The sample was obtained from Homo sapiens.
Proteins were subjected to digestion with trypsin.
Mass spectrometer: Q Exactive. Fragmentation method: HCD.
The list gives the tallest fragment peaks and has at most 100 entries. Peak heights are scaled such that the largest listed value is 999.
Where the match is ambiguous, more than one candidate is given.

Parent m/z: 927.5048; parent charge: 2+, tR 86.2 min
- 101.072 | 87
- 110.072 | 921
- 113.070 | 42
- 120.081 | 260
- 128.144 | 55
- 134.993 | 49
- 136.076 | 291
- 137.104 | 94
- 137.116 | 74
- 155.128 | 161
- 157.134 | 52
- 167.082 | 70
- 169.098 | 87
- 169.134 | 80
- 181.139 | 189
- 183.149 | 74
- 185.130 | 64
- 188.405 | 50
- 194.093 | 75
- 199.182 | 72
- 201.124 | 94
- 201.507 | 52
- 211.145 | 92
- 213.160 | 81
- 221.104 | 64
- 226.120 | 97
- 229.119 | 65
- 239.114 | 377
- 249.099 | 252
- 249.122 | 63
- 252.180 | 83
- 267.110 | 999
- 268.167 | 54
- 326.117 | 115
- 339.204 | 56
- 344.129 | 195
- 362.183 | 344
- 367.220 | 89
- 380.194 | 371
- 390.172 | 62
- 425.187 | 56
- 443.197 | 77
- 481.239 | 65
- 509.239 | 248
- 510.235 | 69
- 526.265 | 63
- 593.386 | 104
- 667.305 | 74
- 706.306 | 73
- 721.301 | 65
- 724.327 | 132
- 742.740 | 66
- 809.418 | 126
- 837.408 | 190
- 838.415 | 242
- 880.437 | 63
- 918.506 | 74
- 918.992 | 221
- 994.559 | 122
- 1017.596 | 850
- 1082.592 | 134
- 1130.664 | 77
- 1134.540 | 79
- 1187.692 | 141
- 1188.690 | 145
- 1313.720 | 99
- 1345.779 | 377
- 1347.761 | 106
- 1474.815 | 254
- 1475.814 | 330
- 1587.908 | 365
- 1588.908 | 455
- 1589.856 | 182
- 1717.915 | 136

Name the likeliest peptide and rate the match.
HEIEGTGLPQAQLLWR[+6.0201] 0.99

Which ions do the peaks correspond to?
  101.072 imm. Q
  110.072 imm. H
  181.139 y1
  183.149 internal-LP-CO
  211.145 internal-LP
  226.120 internal-PQ
  239.114 a2
  249.099 b2-H2O
  267.110 b2
  268.167 internal-GLP
  339.204 internal-LPQ
  362.183 b3-H2O
  367.220 y2
  380.194 b3
  481.239 a4
  509.239 b4
  593.386 y4
  667.305 b6
  724.327 b7
  809.418 a8
  837.408 b8
  918.506 p-H2O(2+)
  918.992 p-NH3(2+)
  1017.596 y8
  1187.692 y10
  1188.690 y10+i
  1345.779 y12
  1474.815 y13
  1475.814 y13+i
  1587.908 y14
  1588.908 y14+i

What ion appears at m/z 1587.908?
m/z 1587.908 corresponds to y14, i.e. the last 14 residues (IEGTGLPQAQLLWR), charge 1+.